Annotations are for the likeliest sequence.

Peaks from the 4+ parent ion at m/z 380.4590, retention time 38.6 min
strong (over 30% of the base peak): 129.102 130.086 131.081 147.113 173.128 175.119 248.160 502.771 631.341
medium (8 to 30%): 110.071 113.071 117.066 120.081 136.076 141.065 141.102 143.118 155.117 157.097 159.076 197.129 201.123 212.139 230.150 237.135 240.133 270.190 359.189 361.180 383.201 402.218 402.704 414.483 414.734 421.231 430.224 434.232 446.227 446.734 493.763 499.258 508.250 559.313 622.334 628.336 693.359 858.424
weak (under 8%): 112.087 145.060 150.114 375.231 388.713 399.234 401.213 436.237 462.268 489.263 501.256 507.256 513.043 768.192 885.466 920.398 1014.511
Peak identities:
* 147.113 = y1 +K
* 248.160 = y2 +T
* 388.713 = y6^2+
* 446.227 = y7^2+ +D
* 502.771 = y8^2+ +L
* 559.313 = y9^2+ +I
* 402.218 = y10^3+ +S
* 631.341 = y11^2+ +G
* 421.231 = y11^3+
* 159.076 = b2 +GT
* 129.102 = y1-18
* 130.086 = y1-17
* 359.189 = y3-18
* 493.763 = y8-18^2+
* 622.334 = y11-18^2+
* 141.065 = b2-18
* 240.133 = b3-18
* 131.081 = a2
* 230.150 = a3
* 117.066 = int(GS-28)
* 145.060 = int(GS)
* 157.097 = int(VG)
* 173.128 = int(TV-28)
* 201.123 = int(TV)
* 112.087 = imm R-17
Proposed sequence: GTVGSILDRKDETK
Estimated confidence: almost certain, 99%
Modified residues: none
Chemical formula: C63H111N19O24
Monoisotopic mass: 1517.8049 Da
Mass error: +1.3 ppm
Bonds covered: 9 of 13
Order taken from the database: G1-T2, R9-E12

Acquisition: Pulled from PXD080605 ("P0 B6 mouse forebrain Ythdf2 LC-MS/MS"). The sample was sourced from Mus musculus. Recorded for this sample: strain: C57BL/6; material: forebrain; time: postnatal day 0; genotype: wild type; treatment: Ythdf2 antibody pull-down; extract: co-immunoprecipitation, in-gel digest. The peptides result from digestion with trypsin. Fragmentation by HCD; spectra measured on Q Exactive Plus.